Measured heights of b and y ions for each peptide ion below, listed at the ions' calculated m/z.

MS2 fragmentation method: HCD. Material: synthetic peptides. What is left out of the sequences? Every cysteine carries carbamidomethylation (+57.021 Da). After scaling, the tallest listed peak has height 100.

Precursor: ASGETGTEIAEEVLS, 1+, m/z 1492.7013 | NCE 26
> mass=446.19;height=5 (b5)
> mass=604.26;height=6 (b7)
> mass=733.30;height=45 (b8)
> mass=760.41;height=5 (y7)
> mass=846.38;height=77 (b9)
> mass=917.42;height=47 (b10)
> mass=1046.46;height=49 (b11)
> mass=1148.57;height=4 (y11)
> mass=1175.51;height=86 (b12)
> mass=1274.57;height=100 (b13)
> mass=1334.63;height=4 (y13)
> mass=1387.66;height=41 (b14)

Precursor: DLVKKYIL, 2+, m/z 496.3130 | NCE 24
> mass=132.10;height=27 (y1)
> mass=229.12;height=100 (b2)
> mass=245.19;height=17 (y2)
> mass=328.19;height=20 (b3)
> mass=374.22;height=2 (b6^2)
> mass=382.26;height=56 (y6^2)
> mass=408.25;height=8 (y3)
> mass=430.77;height=90 (b7^2)
> mass=438.80;height=63 (y7^2)
> mass=536.34;height=18 (y4)
> mass=584.38;height=11 (b5)
> mass=664.44;height=69 (y5)
> mass=747.44;height=29 (b6)
> mass=763.51;height=67 (y6)
> mass=860.52;height=33 (b7)

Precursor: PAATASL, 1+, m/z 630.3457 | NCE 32
> mass=169.10;height=59 (b2)
> mass=219.13;height=28 (y2)
> mass=240.13;height=100 (b3)
> mass=341.18;height=63 (b4)
> mass=412.22;height=39 (b5)
> mass=499.25;height=24 (b6)

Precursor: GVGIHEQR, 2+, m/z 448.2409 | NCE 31
> mass=157.10;height=12 (b2)
> mass=175.12;height=16 (y1)
> mass=214.12;height=28 (b3)
> mass=285.14;height=85 (y4^2)
> mass=303.18;height=28 (y2)
> mass=341.69;height=8 (y5^2)
> mass=370.20;height=54 (y6^2)
> mass=419.73;height=8 (y7^2)
> mass=432.22;height=34 (y3)
> mass=464.26;height=6 (b5)
> mass=569.28;height=100 (y4)
> mass=739.38;height=80 (y6)

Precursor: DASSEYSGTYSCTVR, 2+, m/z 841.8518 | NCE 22
> mass=175.12;height=11 (y1)
> mass=187.07;height=13 (b2)
> mass=274.10;height=14 (b3)
> mass=274.19;height=4 (y2)
> mass=361.14;height=6 (b4)
> mass=375.24;height=9 (y3)
> mass=490.18;height=26 (b5)
> mass=535.27;height=11 (y4)
> mass=597.27;height=6 (y10^2)
> mass=622.30;height=35 (y5)
> mass=653.24;height=23 (b6)
> mass=661.79;height=3 (y11^2)
> mass=705.30;height=9 (y12^2)
> mass=740.27;height=16 (b7)
> mass=748.82;height=14 (y13^2)
> mass=785.36;height=29 (y6)
> mass=797.29;height=5 (b8)
> mass=886.41;height=18 (y7)
> mass=898.34;height=7 (b9)
> mass=943.43;height=74 (y8)
> mass=1030.46;height=100 (y9)
> mass=1061.41;height=3 (b10)
> mass=1148.44;height=3 (b11)
> mass=1193.53;height=73 (y10)
> mass=1322.57;height=18 (y11)
> mass=1409.60;height=10 (y12)
> mass=1496.63;height=3 (y13)

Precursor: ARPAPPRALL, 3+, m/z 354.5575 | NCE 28
> mass=132.10;height=13 (y1)
> mass=198.62;height=2 (b4^2)
> mass=228.15;height=11 (b2)
> mass=247.15;height=4 (b5^2)
> mass=325.20;height=9 (b3)
> mass=333.72;height=4 (y6^2)
> mass=369.24;height=5 (y7^2)
> mass=373.72;height=21 (b7^2)
> mass=396.24;height=96 (b4)
> mass=409.24;height=22 (b8^2)
> mass=465.79;height=25 (b9^2)
> mass=472.32;height=6 (y4)
> mass=569.38;height=100 (y5)
> mass=590.34;height=1 (b6)
> mass=666.43;height=9 (y6)

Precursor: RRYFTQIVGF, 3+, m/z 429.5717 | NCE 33
> mass=166.09;height=57 (y1)
> mass=223.11;height=30 (y2)
> mass=322.18;height=2 (y3)
> mass=362.70;height=7 (b5^2)
> mass=426.73;height=100 (b6^2)
> mass=483.27;height=40 (b7^2)
> mass=532.80;height=11 (b8^2)
> mass=561.31;height=9 (b9^2)
> mass=724.39;height=2 (b5)
> mass=852.45;height=16 (b6)
> mass=965.53;height=5 (b7)

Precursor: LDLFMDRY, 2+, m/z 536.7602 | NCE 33
> mass=182.08;height=7 (y1)
> mass=229.12;height=39 (b2)
> mass=338.18;height=18 (y2)
> mass=342.20;height=11 (b3)
> mass=366.16;height=2 (y5^2)
> mass=453.21;height=15 (y3)
> mass=584.25;height=75 (y4)
> mass=731.32;height=100 (y5)
> mass=844.40;height=71 (y6)
> mass=959.43;height=51 (y7)

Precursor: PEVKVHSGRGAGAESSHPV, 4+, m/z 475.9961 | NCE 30
> mass=118.09;height=3 (y1)
> mass=215.14;height=100 (y2)
> mass=227.10;height=17 (b2)
> mass=326.17;height=6 (b3)
> mass=345.70;height=5 (b6^2)
> mass=352.20;height=2 (y3)
> mass=416.23;height=2 (b13^3)
> mass=450.22;height=5 (y14^3)
> mass=454.27;height=3 (b4)
> mass=459.24;height=6 (b14^3)
> mass=483.24;height=2 (y15^3)
> mass=488.25;height=4 (b15^3)
> mass=525.94;height=6 (y16^3)
> mass=526.26;height=9 (y5)
> mass=553.33;height=4 (b5)
> mass=558.96;height=17 (y17^3)
> mass=562.78;height=3 (y12^2)
> mass=562.95;height=10 (b17^3)
> mass=588.32;height=2 (b12^2)
> mass=601.97;height=16 (y18^3)
> mass=606.29;height=19 (y13^2)
> mass=623.84;height=5 (b13^2)
> mass=674.82;height=14 (y14^2)
> mass=688.36;height=5 (b14^2)
> mass=724.36;height=8 (y15^2)
> mass=731.87;height=11 (b15^2)
> mass=775.39;height=27 (b16^2)
> mass=788.40;height=2 (y16^2)

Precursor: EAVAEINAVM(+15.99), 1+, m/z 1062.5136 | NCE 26
> mass=166.05;height=10 (y1)
> mass=201.09;height=10 (b2)
> mass=265.12;height=21 (y2)
> mass=300.16;height=14 (b3)
> mass=336.16;height=8 (y3)
> mass=371.19;height=15 (b4)
> mass=450.20;height=51 (y4)
> mass=500.24;height=56 (b5)
> mass=563.29;height=29 (y5)
> mass=613.32;height=39 (b6)
> mass=692.33;height=11 (y6)
> mass=727.36;height=30 (b7)
> mass=763.37;height=15 (y7)
> mass=798.40;height=100 (b8)
> mass=862.43;height=7 (y8)
> mass=897.47;height=37 (b9)

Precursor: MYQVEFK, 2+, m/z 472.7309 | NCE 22
> mass=147.11;height=4 (y1)
> mass=294.18;height=16 (y2)
> mass=295.11;height=34 (b2)
> mass=325.68;height=3 (y5^2)
> mass=407.21;height=9 (y6^2)
> mass=423.17;height=12 (b3)
> mass=423.22;height=7 (y3)
> mass=522.29;height=26 (y4)
> mass=650.35;height=100 (y5)
> mass=798.35;height=1 (b6)
> mass=813.41;height=76 (y6)